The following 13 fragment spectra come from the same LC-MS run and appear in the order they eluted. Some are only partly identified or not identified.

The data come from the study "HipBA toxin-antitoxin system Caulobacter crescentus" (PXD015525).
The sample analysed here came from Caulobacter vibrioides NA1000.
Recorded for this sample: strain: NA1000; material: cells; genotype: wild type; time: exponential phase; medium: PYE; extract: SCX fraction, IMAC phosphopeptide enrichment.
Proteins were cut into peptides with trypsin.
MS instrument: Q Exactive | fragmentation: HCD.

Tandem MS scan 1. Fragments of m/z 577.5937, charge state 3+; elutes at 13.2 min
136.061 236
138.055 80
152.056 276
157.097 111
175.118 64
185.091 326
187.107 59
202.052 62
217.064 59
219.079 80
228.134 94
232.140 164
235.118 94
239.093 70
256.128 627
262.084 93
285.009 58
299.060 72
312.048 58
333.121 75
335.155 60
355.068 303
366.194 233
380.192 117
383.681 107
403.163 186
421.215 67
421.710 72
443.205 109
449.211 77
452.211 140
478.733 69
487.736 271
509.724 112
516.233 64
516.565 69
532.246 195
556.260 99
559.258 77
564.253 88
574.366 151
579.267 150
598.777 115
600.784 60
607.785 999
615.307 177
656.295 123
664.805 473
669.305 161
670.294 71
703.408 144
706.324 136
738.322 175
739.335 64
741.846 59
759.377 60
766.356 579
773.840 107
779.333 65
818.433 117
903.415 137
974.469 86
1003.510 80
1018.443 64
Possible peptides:
1) [Formyl]-GVAM[Oxidation]NPVDHPHGGGEGR (prob. 90%)
Backbone bonds with an ion: 12 of 16; From protein: Large ribosomal subunit protein uL2 (rplB, B8H4D7); Residues the ladder does not order: G1-V2, G12-E15
Ions assigned: 175.118 y1; 232.140 y2; 532.246 y6; 669.305 y7; 335.155 y7++; 766.356 y8; 383.681 y8++; 903.415 y9; 452.211 y9++; 1018.443 y10; 509.724 y10++; 559.258 y11++; 607.785 y12++; 664.805 y13++; 738.322 y14++; 773.840 y15++; 516.233 y15+++; 185.091 b2; 256.128 b3; 403.163 b4; 443.205 y9-H2O++; 598.777 y12-H2O++; 656.295 y13-NH3++; 706.324 y14-CH4SO++; 741.846 y15-CH4SO++; 157.097 a2; 228.134 a3; 556.260 p-CH4SO+++; 219.079 internal AM[Oxidation]; 235.118 internal HP; 262.084 internal M[Oxidation]N; 333.121 internal AM[Oxidation]N; 449.211 internal PVDH; 516.565 y15+++ iso1

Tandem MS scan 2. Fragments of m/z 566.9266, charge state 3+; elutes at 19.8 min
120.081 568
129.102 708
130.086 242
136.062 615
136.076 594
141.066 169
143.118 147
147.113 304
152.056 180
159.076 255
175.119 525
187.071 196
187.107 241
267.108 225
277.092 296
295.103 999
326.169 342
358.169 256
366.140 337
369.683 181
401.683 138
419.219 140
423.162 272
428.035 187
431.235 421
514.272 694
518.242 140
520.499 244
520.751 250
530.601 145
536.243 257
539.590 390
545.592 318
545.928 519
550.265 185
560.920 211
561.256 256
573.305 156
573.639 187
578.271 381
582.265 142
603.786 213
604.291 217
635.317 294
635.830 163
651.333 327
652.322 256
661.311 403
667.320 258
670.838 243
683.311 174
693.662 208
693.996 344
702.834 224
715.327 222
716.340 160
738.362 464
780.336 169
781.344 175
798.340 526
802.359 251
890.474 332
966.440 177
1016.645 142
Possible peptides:
1) [Formyl]-EHAGLFDVSHM[Oxidation]GQAR (prob. 75%)
Ions assigned: 175.119 y1; 431.235 y4; 578.271 y5; 715.327 y6; 358.169 y6++; 802.359 y7; 401.683 y7++; 582.265 y10++; 667.320 y12++; 702.834 y13++; 295.103 b2; 366.140 b3; 423.162 b4; 536.243 b5; 683.311 b6; 798.340 b7; 561.256 b10++; 514.272 y5-CH4SO; 651.333 y6-CH4SO; 326.169 y6-CH4SO++; 738.362 y7-CH4SO; 369.683 y7-CH4SO++; 550.265 y10-CH4SO++; 635.317 y12-CH4SO++; 670.838 y13-CH4SO++; 277.092 b2-H2O; 780.336 b7-H2O; 267.108 a2; 545.592 p-CH4SO+++; 560.920 p-H2O+++; 120.081 Imm-F; 545.928 p-CH4SO+++ iso1

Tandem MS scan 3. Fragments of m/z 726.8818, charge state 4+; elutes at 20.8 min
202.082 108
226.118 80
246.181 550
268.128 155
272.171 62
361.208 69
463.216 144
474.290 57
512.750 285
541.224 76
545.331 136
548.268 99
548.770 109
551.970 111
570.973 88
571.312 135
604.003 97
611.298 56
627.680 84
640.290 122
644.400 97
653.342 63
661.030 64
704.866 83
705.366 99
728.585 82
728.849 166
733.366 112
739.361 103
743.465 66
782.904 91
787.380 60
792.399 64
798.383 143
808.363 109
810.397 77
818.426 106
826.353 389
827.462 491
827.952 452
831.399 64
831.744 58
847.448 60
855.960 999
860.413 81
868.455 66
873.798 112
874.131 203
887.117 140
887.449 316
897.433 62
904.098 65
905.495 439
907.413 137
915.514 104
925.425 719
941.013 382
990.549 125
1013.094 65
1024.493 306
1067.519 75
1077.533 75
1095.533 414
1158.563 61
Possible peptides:
1) [Formyl]-EKPQEGEVVAVGPGARNDKGDVVALDVK (prob. 60%)
Ions assigned: 246.181 y2; 361.208 y3; 474.290 y4; 545.331 y5; 644.400 y6; 743.465 y7; 915.514 y9; 551.970 y16+++; 855.960 y17++; 570.973 y17+++; 905.495 y18++; 604.003 y18+++; 941.013 y19++; 627.680 y19+++; 990.549 y20++; 873.798 y26+++; 640.290 b5; 826.353 b7; 925.425 b8; 463.216 b8++; 1024.493 b9; 512.750 b9++; 1095.533 b10; 548.268 b10++; 887.117 b26+++; 571.312 y11-NH3++; 847.448 y17-NH3++; 268.128 b2-H2O; 907.413 b8-H2O; 1077.533 b10-H2O; 897.433 a8; 226.118 internal PQ; 541.224 internal PQEGE; 548.770 b10++ iso1; 874.131 y26+++ iso1; 887.449 b26+++ iso1

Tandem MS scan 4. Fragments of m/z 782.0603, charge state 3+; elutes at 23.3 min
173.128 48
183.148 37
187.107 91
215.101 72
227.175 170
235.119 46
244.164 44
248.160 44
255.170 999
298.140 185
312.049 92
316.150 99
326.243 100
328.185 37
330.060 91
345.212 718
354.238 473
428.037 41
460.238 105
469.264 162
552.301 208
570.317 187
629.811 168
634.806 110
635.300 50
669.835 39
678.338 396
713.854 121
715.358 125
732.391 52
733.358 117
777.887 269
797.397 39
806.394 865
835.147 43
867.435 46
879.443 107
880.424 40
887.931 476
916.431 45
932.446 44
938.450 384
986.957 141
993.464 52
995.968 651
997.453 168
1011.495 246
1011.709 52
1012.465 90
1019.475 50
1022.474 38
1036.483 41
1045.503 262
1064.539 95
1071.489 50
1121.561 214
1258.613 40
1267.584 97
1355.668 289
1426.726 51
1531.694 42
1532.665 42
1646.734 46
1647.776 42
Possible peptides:
1) [Formyl]-IIVDTYGGAAPHGGGAFSGKDPTK (prob. 90%)
Backbone bonds with an ion: 16 of 23; From protein: Methionine adenosyltransferase (metK, A0A0H3C5U2); Residues the ladder does not order: I1-I2, G8-A9, G14-A16, S18-K20, T23-K24
Ions assigned: 248.160 y2; 345.212 y3; 460.238 y4; 732.391 y7; 879.443 y8; 1064.539 y11; 1121.561 y12; 1258.613 y13; 629.811 y13++; 1355.668 y14; 678.338 y14++; 1426.726 y15; 713.854 y15++; 777.887 y17++; 806.394 y18++; 887.931 y19++; 938.450 y20++; 995.968 y21++; 1045.503 y22++; 255.170 b2; 354.238 b3; 469.264 b4; 570.317 b5; 733.358 b16++; 328.185 y3-NH3; 669.835 y14-NH3++; 797.397 y18-H2O++; 986.957 y21-H2O++; 1036.483 y22-H2O++; 552.301 b5-H2O; 715.358 b6-H2O; 227.175 a2; 326.243 a3; 187.107 internal VD-CO; 215.101 internal VD; 235.119 internal PH; 298.140 internal VDT-H2O; 316.150 internal VDT

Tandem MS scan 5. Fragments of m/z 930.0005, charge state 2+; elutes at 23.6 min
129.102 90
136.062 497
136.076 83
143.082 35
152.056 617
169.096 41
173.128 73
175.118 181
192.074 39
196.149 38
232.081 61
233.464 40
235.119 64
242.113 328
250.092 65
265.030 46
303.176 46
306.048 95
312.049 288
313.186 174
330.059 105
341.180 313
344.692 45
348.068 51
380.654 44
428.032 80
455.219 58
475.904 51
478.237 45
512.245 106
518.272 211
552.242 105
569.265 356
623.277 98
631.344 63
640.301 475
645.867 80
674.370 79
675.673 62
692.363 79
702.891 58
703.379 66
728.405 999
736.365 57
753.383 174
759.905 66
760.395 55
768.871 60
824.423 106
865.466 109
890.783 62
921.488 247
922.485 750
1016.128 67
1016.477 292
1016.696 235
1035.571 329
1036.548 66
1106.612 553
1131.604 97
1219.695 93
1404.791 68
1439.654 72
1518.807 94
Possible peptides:
1) [Formyl]-VNVNGGAIAIGHPIGASGAR (prob. 85%)
Backbone bonds with an ion: 15 of 19; From protein: Acetyl-CoA acetyltransferase (CCNA_00544, A0A0H3C5Q0); Residues the ladder does not order: V1-N2, G15-S17, G18-A19
Ions assigned: 175.118 y1; 303.176 y3; 518.272 y6; 631.344 y7; 728.405 y8; 865.466 y9; 922.485 y10; 1035.571 y11; 1106.612 y12; 1219.695 y13; 645.867 y14++; 674.370 y15++; 1404.791 y16; 702.891 y16++; 1518.807 y17; 759.905 y17++; 242.113 b2; 341.180 b3; 455.219 b4; 512.245 b5; 569.265 b6; 640.301 b7; 753.383 b8; 824.423 b9; 1131.604 b12; 552.242 b6-NH3; 623.277 b7-NH3; 736.365 b8-NH3; 313.186 a3; 921.488 p-NH3++; 235.119 internal HP

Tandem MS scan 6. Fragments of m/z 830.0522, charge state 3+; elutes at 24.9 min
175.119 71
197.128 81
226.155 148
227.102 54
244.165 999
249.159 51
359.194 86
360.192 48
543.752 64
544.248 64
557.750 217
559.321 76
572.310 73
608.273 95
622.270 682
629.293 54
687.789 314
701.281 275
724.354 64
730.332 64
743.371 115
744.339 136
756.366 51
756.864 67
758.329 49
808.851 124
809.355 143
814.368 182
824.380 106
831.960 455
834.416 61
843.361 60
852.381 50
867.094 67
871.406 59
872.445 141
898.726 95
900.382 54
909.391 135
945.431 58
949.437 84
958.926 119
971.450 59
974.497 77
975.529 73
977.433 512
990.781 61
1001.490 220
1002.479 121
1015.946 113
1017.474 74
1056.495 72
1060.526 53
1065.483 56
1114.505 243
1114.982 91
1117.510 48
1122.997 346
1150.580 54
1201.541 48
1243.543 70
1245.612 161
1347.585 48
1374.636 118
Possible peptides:
1) [Formyl]-TREGNDLYHEMIESNVNVDPK (prob. 35%)
2) T[Formyl]REGNDLYHEMIESNVNVDPK (prob. 10%)
Ions assigned, taking the likeliest candidate: 244.165 y2; 359.194 y3; 572.310 y5; 872.445 y8; 1001.490 y9; 1245.612 y11; 756.366 y13++; 701.281 b6; 814.368 b7; 977.433 b8; 1114.505 b9; 557.750 b9++; 1243.543 b10; 622.270 b10++; 687.789 b11++; 744.339 b12++; 808.851 b13++; 852.381 b14++; 909.391 b15++; 958.926 b16++; 1015.946 b17++; 1065.483 b18++; 1122.997 b19++; 226.155 y2-H2O; 843.361 b14-H2O++; 900.382 b15-H2O++; 949.437 a8; 824.380 p-NH3+++; 756.864 y13++ iso1; 809.355 b13++ iso1

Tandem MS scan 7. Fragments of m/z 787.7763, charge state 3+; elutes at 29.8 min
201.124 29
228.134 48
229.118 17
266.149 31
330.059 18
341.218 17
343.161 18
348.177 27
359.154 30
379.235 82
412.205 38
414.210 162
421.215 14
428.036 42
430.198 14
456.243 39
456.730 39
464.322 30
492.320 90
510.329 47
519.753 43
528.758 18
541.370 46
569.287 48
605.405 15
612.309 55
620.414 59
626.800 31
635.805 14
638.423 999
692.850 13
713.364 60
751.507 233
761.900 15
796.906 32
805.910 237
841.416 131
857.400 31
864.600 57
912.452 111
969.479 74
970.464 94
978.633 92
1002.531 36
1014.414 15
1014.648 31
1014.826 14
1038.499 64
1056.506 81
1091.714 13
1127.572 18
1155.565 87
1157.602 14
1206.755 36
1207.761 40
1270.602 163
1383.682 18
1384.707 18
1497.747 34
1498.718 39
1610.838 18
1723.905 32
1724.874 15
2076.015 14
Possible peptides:
1) [Formyl]-RQTPTTQAGSVDLNLIPPALIK (prob. 65%)
2) RQT[Formyl]PTTQAGSVDLNLIPPALIK (prob. 10%)
Ions assigned, taking the likeliest candidate: 541.370 y5; 638.423 y6; 751.507 y7; 864.600 y8; 978.633 y9; 1091.714 y10; 1206.755 y11; 414.210 b3; 612.309 b5; 713.364 b6; 841.416 b7; 421.215 b7++; 912.452 b8; 456.730 b8++; 969.479 b9; 1056.506 b10; 528.758 b10++; 1155.565 b11; 1270.602 b12; 635.805 b12++; 1383.682 b13; 1497.747 b14; 805.910 b15++; 1723.905 b16; 348.177 b6-H2O++; 412.205 b7-H2O++; 1038.499 b10-H2O; 519.753 b10-H2O++; 569.287 b11-H2O++; 626.800 b12-H2O++; 796.906 b15-H2O++; 1127.572 a11; 201.124 internal DL-CO; 228.134 internal LN; 229.118 internal DL; 266.149 internal PPA; 341.218 internal LNL; 343.161 internal DLN; 359.154 internal GSVD; 379.235 internal IPPA; 456.243 internal DLNL; 492.320 internal PPALI; 1207.761 y11 iso1

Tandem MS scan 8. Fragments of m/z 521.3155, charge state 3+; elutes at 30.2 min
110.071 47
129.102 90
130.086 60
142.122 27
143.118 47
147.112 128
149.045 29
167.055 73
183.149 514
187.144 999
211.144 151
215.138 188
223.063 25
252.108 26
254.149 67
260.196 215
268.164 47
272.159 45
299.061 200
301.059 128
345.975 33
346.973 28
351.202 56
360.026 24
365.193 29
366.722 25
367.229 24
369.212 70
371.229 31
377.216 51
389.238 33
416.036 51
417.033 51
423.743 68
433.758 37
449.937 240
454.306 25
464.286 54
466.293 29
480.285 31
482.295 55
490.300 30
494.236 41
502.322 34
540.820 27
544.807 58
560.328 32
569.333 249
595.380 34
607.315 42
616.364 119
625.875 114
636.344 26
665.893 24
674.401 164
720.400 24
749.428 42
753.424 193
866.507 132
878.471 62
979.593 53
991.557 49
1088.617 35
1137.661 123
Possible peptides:
1) TLPIGTIIHNIELK (prob. 99%)
Backbone bonds with an ion: 12 of 13; From protein: Large ribosomal subunit protein uL2 (rplB, B8H4D7); Residues the ladder does not order: T1-L2
Ions assigned: 147.112 y1; 260.196 y2; 389.238 y3; 502.322 y4; 616.364 y5; 753.424 y6; 377.216 y6++; 866.507 y7; 433.758 y7++; 979.593 y8; 490.300 y8++; 540.820 y9++; 1137.661 y10; 569.333 y10++; 625.875 y11++; 674.401 y12++; 449.937 y12+++; 215.138 b2; 482.295 b5; 129.102 y1-H2O; 130.086 y1-NH3; 371.229 y3-H2O; 560.328 y10-H2O++; 665.893 y12-NH3++; 464.286 b5-H2O; 187.144 a2; 183.149 internal LP-CO; 211.144 internal LP; 252.108 internal HN; 254.149 internal IGT-H2O; 268.164 internal PIG; 272.159 internal IGT; 365.193 internal IHN; 369.212 internal PIGT; 494.236 internal HNIE; 595.380 internal PIGTII; 110.071 Imm-H

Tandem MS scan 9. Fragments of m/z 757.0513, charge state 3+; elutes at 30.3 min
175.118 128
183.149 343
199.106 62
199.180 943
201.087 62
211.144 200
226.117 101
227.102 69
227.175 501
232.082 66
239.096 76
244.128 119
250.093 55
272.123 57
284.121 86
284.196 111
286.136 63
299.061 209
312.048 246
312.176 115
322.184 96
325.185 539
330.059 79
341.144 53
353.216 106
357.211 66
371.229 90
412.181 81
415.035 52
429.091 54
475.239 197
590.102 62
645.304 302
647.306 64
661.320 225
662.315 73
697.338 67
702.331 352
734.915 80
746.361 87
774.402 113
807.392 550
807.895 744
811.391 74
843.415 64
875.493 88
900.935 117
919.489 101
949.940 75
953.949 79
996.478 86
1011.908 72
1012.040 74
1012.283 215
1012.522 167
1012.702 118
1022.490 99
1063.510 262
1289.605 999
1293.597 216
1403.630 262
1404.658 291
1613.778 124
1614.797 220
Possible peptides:
1) LLGSVGEPINPEAW[Dioxidation]LWYHR (prob. 45%)
2) ILGSVGEPINPEAW[Dioxidation]LWYHR (prob. 45%)
Ions assigned, taking the likeliest candidate: 175.118 y1; 312.176 y2; 475.239 y3; 661.320 y4; 774.402 y5; 1063.510 y7; 1289.605 y9; 645.304 y9++; 1403.630 y10; 702.331 y10++; 1613.778 y12; 807.392 y12++; 227.175 b2; 284.196 b3; 371.229 b4; 353.216 b4-H2O; 199.180 a2; 183.149 internal PI-CO; 199.106 internal EP-CO; 201.087 internal EA; 211.144 internal PI; 226.117 internal GSV-H2O; 227.102 internal EP; 244.128 internal GSV; 284.121 internal GEP; 325.185 internal PIN; 341.144 internal NPE; 357.211 internal LGSV; 412.181 internal NPEA; 807.895 y12++ iso1

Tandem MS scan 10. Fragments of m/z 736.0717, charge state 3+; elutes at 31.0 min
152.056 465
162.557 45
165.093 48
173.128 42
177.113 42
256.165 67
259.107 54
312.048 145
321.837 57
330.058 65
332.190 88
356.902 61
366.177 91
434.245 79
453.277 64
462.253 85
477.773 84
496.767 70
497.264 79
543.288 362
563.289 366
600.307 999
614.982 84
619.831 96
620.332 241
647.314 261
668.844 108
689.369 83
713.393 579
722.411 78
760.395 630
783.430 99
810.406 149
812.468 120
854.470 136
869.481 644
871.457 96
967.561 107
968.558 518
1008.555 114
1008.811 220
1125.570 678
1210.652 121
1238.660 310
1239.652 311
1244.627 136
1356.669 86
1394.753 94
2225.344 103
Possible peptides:
1) [Formyl]-DLSFRLPPNGIVGVIGPNGAGK (prob. 35%)
Ions assigned: 332.190 y4; 543.288 y6; 600.307 y7; 713.393 y8; 812.468 y9; 869.481 y10; 968.558 y11; 647.314 b5; 760.395 b6; 1125.570 b10; 563.289 b10++; 1238.660 b11; 619.831 b11++; 1394.753 b13; 689.369 b13-NH3++; 1210.652 a11; 256.165 internal VGV; 366.177 internal PPNG; 1239.652 b11 iso1

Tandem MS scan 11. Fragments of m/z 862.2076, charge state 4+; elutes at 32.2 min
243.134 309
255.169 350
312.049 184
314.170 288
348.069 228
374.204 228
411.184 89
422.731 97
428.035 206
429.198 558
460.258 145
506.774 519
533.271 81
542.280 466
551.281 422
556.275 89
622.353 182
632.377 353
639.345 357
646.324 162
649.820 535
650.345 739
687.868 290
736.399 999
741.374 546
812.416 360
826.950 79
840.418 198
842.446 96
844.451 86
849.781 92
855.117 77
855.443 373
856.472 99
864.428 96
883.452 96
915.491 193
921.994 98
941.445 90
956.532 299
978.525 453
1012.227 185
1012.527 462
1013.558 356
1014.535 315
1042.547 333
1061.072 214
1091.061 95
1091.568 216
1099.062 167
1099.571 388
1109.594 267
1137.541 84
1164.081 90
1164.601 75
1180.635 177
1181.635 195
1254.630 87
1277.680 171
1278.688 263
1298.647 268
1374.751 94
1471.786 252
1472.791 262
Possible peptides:
1) [Formyl]-TLADLQAAATAQAAPPLAGDVPPPPAPPADPAVAFK (prob. 40%)
Ions assigned: 632.377 y6; 374.204 y7++; 915.491 y9; 506.774 y10++; 1180.635 y12; 1277.680 y13; 639.345 y13++; 1374.751 y14; 687.868 y14++; 1471.786 y15; 736.399 y15++; 1061.072 y22++; 243.134 b2; 314.170 b3; 429.198 b4; 542.280 b5; 741.374 b7; 812.416 b8; 883.452 b9; 1254.630 b13; 411.184 b4-H2O; 460.258 internal PPPPA; 551.281 internal PPLAGD; 1181.635 y12 iso1; 1278.688 y13 iso1; 1472.791 y15 iso1

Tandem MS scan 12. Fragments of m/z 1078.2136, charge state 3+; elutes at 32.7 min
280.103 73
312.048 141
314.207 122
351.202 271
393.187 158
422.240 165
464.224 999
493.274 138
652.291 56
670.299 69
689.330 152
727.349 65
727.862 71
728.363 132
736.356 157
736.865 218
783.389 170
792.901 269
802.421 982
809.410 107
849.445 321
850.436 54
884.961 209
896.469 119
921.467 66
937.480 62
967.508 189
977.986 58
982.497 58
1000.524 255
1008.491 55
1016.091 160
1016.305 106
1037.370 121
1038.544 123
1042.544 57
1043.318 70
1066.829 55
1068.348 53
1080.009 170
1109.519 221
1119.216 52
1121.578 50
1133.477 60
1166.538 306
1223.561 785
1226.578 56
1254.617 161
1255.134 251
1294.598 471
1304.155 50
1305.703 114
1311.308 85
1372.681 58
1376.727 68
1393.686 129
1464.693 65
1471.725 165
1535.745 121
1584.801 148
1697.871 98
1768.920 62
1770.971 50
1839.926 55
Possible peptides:
1) [Formyl]-NHLAPQIPTPSASELLAAVAGGGDQSTQAAFGK (prob. 60%)
Ions assigned: 351.202 y3; 422.240 y4; 493.274 y5; 809.410 y8; 937.480 y9; 1109.519 y11; 1166.538 y12; 1223.561 y13; 1294.598 y14; 1393.686 y15; 1464.693 y16; 1535.745 y17; 280.103 b2; 393.187 b3; 464.224 b4; 689.330 b6; 802.421 b7; 1000.524 b9; 1471.725 b14; 736.356 b14++; 1584.801 b15; 792.901 b15++; 1697.871 b16; 849.445 b16++; 1768.920 b17; 884.961 b17++; 982.497 b9-H2O; 727.349 b14-H2O++

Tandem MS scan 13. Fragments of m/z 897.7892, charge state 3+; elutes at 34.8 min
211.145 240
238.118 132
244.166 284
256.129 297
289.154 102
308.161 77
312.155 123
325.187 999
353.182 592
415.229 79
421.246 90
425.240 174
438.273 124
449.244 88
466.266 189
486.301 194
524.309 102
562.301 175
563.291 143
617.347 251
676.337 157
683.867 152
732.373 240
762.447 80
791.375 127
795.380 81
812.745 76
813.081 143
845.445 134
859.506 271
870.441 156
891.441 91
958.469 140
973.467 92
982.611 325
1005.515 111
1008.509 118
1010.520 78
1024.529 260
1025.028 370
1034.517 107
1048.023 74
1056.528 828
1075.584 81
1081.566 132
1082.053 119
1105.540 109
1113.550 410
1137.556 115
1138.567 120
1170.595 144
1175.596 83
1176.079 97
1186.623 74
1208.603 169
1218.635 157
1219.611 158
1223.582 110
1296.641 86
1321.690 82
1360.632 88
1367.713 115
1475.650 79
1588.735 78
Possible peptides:
1) [Formyl]-INPLNPVDLVIDHSVM[Oxidation]VDNFGNPK (prob. 85%)
Backbone bonds with an ion: 15 of 23; From protein: Aconitate hydratase (acnA, A0A0H3CE29); Residues the ladder does not order: I1-N2, P6-V7, L9-V10, S14-V17, G21-N22, P23-K24
Ions assigned: 244.166 y2; 415.229 y4; 562.301 y5; 676.337 y6; 791.375 y7; 1223.582 y11; 1360.632 y12; 1475.650 y13; 1588.735 y14; 958.469 y17++; 1056.528 y19++; 1113.550 y20++; 1218.635 y22++; 812.745 y22+++; 256.129 b2; 353.182 b3; 466.266 b4; 891.441 b8; 1008.509 b18++; 1296.641 y12-CH4SO; 1024.529 y19-CH4SO++; 1048.023 y19-NH3++; 1186.623 y22-CH4SO++; 238.118 b2-H2O; 449.244 b4-NH3; 563.291 b5-NH3; 325.187 a3; 438.273 a4; 211.145 internal PL; 312.155 internal PVD; 425.240 internal PVDL; 524.309 internal PVDLV; 813.081 y22+++ iso1; 1025.028 y19-CH4SO++ iso1